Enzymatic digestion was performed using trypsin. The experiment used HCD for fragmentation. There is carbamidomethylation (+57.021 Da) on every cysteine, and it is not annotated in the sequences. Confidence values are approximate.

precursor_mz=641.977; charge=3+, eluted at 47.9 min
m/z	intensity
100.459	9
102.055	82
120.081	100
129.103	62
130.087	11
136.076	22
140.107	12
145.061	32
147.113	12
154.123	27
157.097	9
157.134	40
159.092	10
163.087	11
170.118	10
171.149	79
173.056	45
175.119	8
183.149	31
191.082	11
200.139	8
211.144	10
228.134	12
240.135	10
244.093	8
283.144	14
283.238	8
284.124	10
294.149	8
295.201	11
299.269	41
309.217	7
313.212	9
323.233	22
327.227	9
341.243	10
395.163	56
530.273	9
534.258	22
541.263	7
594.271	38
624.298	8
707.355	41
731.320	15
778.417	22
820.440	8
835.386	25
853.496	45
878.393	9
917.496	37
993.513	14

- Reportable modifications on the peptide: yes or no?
  Yes, the peptide carries carbamylation on the N-terminus and oxidation on M14.

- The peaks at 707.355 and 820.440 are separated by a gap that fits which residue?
  The spacing of 113.085 matches leucine or isoleucine (L/I), whose residue mass is 113.084.

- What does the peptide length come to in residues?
  15 residues in total.

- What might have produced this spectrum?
  [+43.0058]-EATEKEFEPLLNWM[+15.9949]K [probable]

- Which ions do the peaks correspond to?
  102.055 (E immonium), 120.081 (F immonium), 129.103 (y1-H2O), 130.087 (y1-NH3), 145.061 (a1), 147.113 (y1), 159.092 (W immonium), 173.056 (b1), 244.093 (b2), 294.149 (y2), 530.273 (y4-CH4SO), 534.258 (internal-EKEF), 594.271 (y4), 707.355 (y5), 731.320 (b6), 820.440 (y6), 853.496 (y7-CH4SO), 878.393 (b7), 917.496 (y7)

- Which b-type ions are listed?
  b1, b2, b6 and b7.

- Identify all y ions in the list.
  y1, y2, y4, y5, y6 and y7.

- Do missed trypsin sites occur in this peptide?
  Number missed: 1, directly after K5.

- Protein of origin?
  Endoplasmin (Hsp90b1, P08113), residues 609 to 623.